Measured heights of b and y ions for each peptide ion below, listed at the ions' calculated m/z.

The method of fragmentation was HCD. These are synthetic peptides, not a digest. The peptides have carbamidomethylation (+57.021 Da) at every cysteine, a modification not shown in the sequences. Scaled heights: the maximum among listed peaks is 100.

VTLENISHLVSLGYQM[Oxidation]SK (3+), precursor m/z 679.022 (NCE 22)
147.113 4 y1
201.123 54 b2
234.145 4 y2
314.207 2 b3
336.655 3 y5++
365.165 3 y6++
381.180 4 y3
421.707 11 y7++
443.250 5 b4
447.738 4 b8++
465.223 17 y8++
504.280 29 b9++
509.239 10 y4
553.814 32 b10++
557.293 3 b5
597.330 25 b11++
653.872 10 b12++
672.302 24 y5
682.383 18 b13++
683.345 13 y12++
729.324 83 y6
739.887 7 y13++
763.914 3 b14++
796.909 23 y14++
842.408 11 y7
861.430 38 y15++
894.468 6 b8
917.972 100 y16++
929.440 50 y8
968.496 31 y17++
1007.552 14 b9
1028.508 5 y9
1106.620 11 b10
1193.652 8 b11

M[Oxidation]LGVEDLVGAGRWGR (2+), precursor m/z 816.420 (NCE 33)
175.119 33 y1
261.127 11 b2
318.148 11 b3
418.220 8 y3
486.280 100 y9++
543.794 14 y10++
657.849 7 y12++
686.360 13 y13++
702.379 7 y6
742.902 15 y14++
759.401 17 y7
858.469 9 y8
971.553 16 y9
1215.623 9 y11

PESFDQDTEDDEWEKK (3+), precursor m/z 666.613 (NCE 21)
147.113 9 y1
227.103 63 b2
275.208 22 y2
295.668 3 y4++
314.135 11 b3
360.190 12 y5++
404.250 4 y3
417.703 14 y6++
461.203 5 b4
475.217 9 y7++
539.738 3 y8++
576.230 16 b5
590.262 29 y9++
647.775 7 y10++
704.289 5 b6
711.805 14 y11++
719.372 4 y5
769.318 12 y12++
819.316 16 b7
834.399 6 y6
842.852 13 y13++
886.368 100 y14++
920.363 3 b8
949.426 10 y7
950.890 33 y15++
1049.406 2 b9
1078.469 7 y8
1164.433 3 b10
1179.516 4 y9
1279.460 3 b11
1294.543 3 y10
1408.502 5 b12

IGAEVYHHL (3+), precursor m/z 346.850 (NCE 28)
132.102 6 y1
136.078 16 immonium Y
171.113 7 b2
203.614 1 y3++
242.150 3 b3
269.161 100 y2
285.145 9 y4++
334.679 9 y5++
371.193 5 b4
399.201 11 y6++
406.220 46 y3
434.719 13 y7++
454.225 3 b8++
463.230 19 y8++
470.261 1 b5
569.283 59 y4
668.352 45 y5
770.383 1 b7
797.394 27 y6

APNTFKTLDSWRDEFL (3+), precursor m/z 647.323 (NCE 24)
132.102 65 y1
169.097 20 b2
279.170 27 y2
283.140 14 b3
384.188 6 b4
437.245 6 b8++
494.759 7 b9++
531.256 6 b5
641.309 46 y10++
659.351 5 b6
679.341 8 y5
705.357 10 y11++
760.399 4 b7
766.878 7 b13++
778.891 18 y12++
829.415 25 y13++
831.400 79 b14++
865.420 8 y6
886.436 75 y14++
904.934 100 b15++
934.963 13 y15++
952.452 20 y7
988.510 4 b9
1067.479 14 y8
1180.563 4 y9
1281.611 5 y10

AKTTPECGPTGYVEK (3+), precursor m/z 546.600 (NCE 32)
147.113 32 y1
200.139 35 b2
250.147 7 b5++
276.155 30 y2
301.187 8 b3
314.669 19 b6++
375.224 29 y3
394.684 4 b7++
397.208 89 y7++
402.235 50 b4
423.195 3 b8++
425.719 9 y8++
499.287 10 b5
505.734 15 y9++
538.287 17 y4
595.309 66 y5
618.782 57 y11++
628.330 39 b6
669.306 3 y12++
696.356 61 y6
783.877 4 y14++
788.361 7 b7
793.409 100 y7
845.382 19 b8
850.430 94 y8
1010.461 41 y9
1139.504 5 y10
1236.557 4 y11

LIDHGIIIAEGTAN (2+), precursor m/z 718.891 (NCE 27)
133.061 81 y1
204.098 100 y2
227.175 7 b2
305.146 16 y3
342.202 2 b3
362.167 34 y4
381.729 1 b7++
438.271 8 b8++
473.790 22 b9++
479.261 8 b4
491.210 32 y5
536.283 17 b5
538.311 40 b10++
562.247 38 y6
566.822 21 b11++
617.346 21 b12++
649.367 57 b6
652.864 6 b13++
675.331 11 y7
762.451 73 b7
788.415 3 y8
875.535 89 b8
946.572 68 b9
1075.615 46 b10
1132.636 24 b11
1210.606 1 y12
1233.684 26 b12
1304.721 11 b13

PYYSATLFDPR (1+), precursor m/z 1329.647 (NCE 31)
175.119 6 y1
261.123 1 b2
272.172 100 y2
424.187 1 b3
511.219 1 b4
683.304 1 b6
943.456 1 b8
1058.483 2 b9

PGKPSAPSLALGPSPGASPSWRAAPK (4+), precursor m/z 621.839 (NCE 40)
147.113 31 y1
155.081 63 b2
244.166 67 y2
283.176 37 b3
315.203 6 y3
318.179 5 b7++
361.695 11 b8++
380.229 5 b4
386.240 4 y4
408.888 21 y12+++
418.237 16 b9++
453.756 14 b10++
456.756 16 y8++
500.272 12 y9++
510.298 6 b11++
535.791 5 y10++
538.298 22 b6
564.301 21 y11++
612.828 100 y12++
656.344 18 y13++
673.365 3 y21+++
704.870 8 y14++
722.383 14 b8
728.420 4 y6
733.381 14 y15++
815.452 5 y7
825.442 3 y17++
835.467 10 b9
906.504 19 b10
912.505 61 y8
999.537 29 y9
1019.588 4 b11
1070.574 11 y10
1076.610 5 b12
1127.596 19 y11
1224.648 25 y12
1311.680 8 y13
1465.755 3 y15

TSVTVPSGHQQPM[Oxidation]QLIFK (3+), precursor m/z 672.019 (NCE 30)
147.113 5 y1
189.087 5 b2
288.155 1 b3
294.181 4 y2
389.203 3 b4
407.265 1 y3
488.271 1 b5
561.781 1 b11++
610.307 1 b12++
643.340 3 y10++
671.850 36 y11++
672.356 100 b7
715.366 2 y12++
763.893 30 y13++
804.396 2 b15++
813.427 6 y14++
863.951 7 y15++
892.496 2 y7
913.485 3 y16++

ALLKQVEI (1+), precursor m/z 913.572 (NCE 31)
185.128 47 b2
261.145 4 y2
298.213 35 b3
426.307 28 b4
488.271 6 y4
554.366 100 b5
616.366 45 y5
653.434 73 b6
729.451 8 y6
782.477 31 b7

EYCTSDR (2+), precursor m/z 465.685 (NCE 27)
175.119 18 y1
290.146 9 y2
293.113 7 b2
319.632 47 y5++
377.178 53 y3
401.163 10 y6++
478.226 100 y4
638.256 86 y5

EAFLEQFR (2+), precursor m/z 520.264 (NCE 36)
175.119 20 y1
201.087 24 b2
322.187 13 y2
346.690 1 y5++
348.155 4 b3
420.224 1 y6++
450.246 40 y3
461.239 1 b4
579.289 100 y4
692.373 69 y5
839.441 35 y6
910.478 5 y7

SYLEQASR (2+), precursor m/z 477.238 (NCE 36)
175.119 17 y1
251.103 35 b2
262.151 9 y2
333.188 47 y3
352.190 1 y6++
364.187 3 b3
461.247 49 y4
590.289 74 y5
703.373 100 y6
866.437 3 y7